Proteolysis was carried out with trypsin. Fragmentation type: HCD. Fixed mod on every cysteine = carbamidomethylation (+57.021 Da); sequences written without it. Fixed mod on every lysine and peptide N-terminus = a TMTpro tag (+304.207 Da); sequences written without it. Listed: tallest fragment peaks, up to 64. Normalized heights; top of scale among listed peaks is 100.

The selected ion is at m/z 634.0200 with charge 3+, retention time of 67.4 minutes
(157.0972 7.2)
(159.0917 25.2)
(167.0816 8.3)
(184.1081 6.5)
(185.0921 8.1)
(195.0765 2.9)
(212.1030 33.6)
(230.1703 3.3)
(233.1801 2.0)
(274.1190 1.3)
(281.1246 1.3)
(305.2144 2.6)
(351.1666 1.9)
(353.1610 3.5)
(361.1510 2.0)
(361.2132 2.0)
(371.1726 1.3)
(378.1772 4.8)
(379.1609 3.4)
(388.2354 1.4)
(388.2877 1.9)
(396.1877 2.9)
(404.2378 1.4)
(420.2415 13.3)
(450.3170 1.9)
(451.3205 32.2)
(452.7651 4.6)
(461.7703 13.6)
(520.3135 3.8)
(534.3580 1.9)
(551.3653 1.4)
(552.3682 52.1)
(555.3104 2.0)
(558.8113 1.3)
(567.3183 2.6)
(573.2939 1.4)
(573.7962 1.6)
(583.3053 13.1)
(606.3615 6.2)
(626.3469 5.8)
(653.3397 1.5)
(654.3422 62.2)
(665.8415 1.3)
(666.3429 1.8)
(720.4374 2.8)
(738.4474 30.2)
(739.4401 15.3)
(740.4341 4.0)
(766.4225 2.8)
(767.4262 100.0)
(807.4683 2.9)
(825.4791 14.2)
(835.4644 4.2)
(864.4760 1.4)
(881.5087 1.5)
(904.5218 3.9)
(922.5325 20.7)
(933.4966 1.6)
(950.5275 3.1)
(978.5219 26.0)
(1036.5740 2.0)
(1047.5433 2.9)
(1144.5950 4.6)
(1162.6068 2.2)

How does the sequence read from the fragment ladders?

Precursor m/z = 634.0200, charge = 3+, neutral mass = 1899.038 Da.

Reading the y ions from the C-terminus, with water plus a proton (19.018) as the start:
y1 451.3205: +432.3027 = K(+304.21)
y2 552.3682: +101.0477 = T
y3 738.4474: +186.0792 = W
y4 825.4791: +87.0317 = S
y5 922.5325: +97.0534 = P
y6 1036.5740: +114.0415 = N
Gap from the last y ion to MH+: 863.47 = a stretch that the mass alone does not identify

Series: b; read from: N-terminus; start: a proton (1.007):
b1 420.2415: +419.2342 = D with the terminal +304.21
b2 583.3053: +163.0638 = Y
b3 654.3422: +71.0369 = A
b4 767.4262: +113.0840 = L/I
b5 864.4760: +97.0498 = P
b6 978.5219: +114.0459 = N
b8 1162.6068: +184.0849 = a gap that fits P + S (order open)
From the last b ion to the whole peptide (MH+ - H2O): 719.43 = a stretch that the mass alone does not identify

The spectrum matches DYALPNPSWTK, whose calculated mass is 1899.039 Da. These steps cannot tell L from I.

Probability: 99%
Annotated peaks:
451.3205	y1
552.3682	y2
738.4474	y3
825.4791	y4
922.5325	y5
461.7703	y5^2+
1036.5740	y6
567.3183	y7^2+
420.2415	b1
583.3053	b2
654.3422	b3
767.4262	b4
864.4760	b5
978.5219	b6
1162.6068	b8
534.3580	y2-H2O
720.4374	y3-H2O
361.2132	y3-NH3^2+
807.4683	y4-H2O
404.2378	y4-H2O^2+
904.5218	y5-H2O
452.7651	y5-H2O^2+
1144.5950	b8-H2O
555.3104	a2
626.3469	a3
950.5275	precursor^2+
157.0972	int PS-CO
167.0816	int PS-H2O
184.1081	int PN-CO
185.0921	int PS
212.1030	int PN
274.1190	int SW
353.1610	int PSW-H2O
371.1726	int PSW
396.1877	int PNPS
159.0917	immonium W
305.2144	intact tag